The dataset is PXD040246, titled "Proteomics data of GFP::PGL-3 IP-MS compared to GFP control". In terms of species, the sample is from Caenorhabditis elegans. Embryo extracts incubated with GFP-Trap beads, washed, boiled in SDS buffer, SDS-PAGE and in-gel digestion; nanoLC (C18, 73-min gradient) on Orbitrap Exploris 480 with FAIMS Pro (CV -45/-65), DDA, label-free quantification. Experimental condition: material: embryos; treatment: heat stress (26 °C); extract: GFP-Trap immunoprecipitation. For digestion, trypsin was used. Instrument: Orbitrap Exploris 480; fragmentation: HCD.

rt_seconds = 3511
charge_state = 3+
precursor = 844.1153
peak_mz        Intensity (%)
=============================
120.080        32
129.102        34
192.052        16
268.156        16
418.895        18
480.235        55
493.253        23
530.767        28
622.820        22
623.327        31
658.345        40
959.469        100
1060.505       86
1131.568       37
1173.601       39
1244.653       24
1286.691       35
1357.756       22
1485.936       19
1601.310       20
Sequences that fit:
#1 KIDSVDPFTQLLLTPQEESIEK [probable]
Theoretical neutral mass: 2529.3214 Da
Backbone bonds with an ion: 6 of 21
From protein: Guanyl-specific ribonuclease pgl-3 (pgl-3, G5EBV6)
Protein positions: 213-234
Species: Caenorhabditis elegans
Cleavage: one end was not made by the enzyme
Residues whose order the peaks leave open: K1-D6, P7-Q10, P15-K22
Labelled peaks: 120.080 [immonium F], 129.102 [y1-18], 480.235 [y8^2], 493.253 [b9-18^2], 530.767 [y9^2], 622.820 [b11^2], 623.327 [b11^2+i], 658.345 [b6], 959.469 [y8], 1060.505 [y9], 1131.568 [b10], 1173.601 [y10], 1244.653 [b11], 1286.691 [y11], 1357.756 [b12]